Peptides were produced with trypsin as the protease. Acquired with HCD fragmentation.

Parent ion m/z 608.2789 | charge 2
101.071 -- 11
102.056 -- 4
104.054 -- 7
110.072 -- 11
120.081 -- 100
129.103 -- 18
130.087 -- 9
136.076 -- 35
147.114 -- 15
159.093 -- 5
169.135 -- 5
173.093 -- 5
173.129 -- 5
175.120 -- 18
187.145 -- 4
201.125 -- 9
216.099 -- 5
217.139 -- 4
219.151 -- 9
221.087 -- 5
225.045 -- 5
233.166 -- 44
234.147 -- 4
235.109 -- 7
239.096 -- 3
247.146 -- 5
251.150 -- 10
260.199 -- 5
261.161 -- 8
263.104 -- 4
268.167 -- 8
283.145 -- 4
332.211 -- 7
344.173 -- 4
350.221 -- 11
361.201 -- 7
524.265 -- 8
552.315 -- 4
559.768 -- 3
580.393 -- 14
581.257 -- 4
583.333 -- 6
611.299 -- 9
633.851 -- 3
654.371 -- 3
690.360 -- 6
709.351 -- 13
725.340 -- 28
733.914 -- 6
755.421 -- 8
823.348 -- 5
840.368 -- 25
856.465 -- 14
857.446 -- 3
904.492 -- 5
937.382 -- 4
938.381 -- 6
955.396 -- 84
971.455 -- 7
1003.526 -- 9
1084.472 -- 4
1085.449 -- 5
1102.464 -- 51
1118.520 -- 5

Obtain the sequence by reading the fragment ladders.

The precursor, m/z 608.2789 with charge state 2+, has neutral mass 1214.543 Da.

y series from the C-terminal end, starting value H2O + H+ (19.018):
y1 175.120: +156.102 = R
y2 361.201: +186.081 = W
y3 524.265: +163.064 = Y
y4 611.299: +87.034 = S
y5 725.340: +114.041 = N
y6 840.368: +115.028 = D
y7 955.396: +115.028 = D
y8 1102.464: +147.068 = F
MH+ - last y ion: 113.09 = L/I

IFDDNSYWR is the matched peptide, and its calculated mass is 1214.536 Da. The ladders do not distinguish L from I.

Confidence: 99%
Ion assignments: Imm-F at 120.081; Imm-Y at 136.076; Imm-W at 159.093; y1 at 175.120; a2 at 233.166; FD-CO internal at 235.109; b2 at 261.161; FD internal at 263.104; y2-NH3 at 344.173; y2 at 361.201; y3 at 524.265; y4 at 611.299; y5 at 725.340; y6-NH3 at 823.348; y6 at 840.368; y7-H2O at 937.382; y7 at 955.396; y8 at 1102.464
Looks chimeric with: ATIMGMSQFTTASHIAR/3 at m/z 608.31, with b2 at 173.093; y5 at 583.333; y6 at 654.371; y7 at 755.421; y8 at 856.465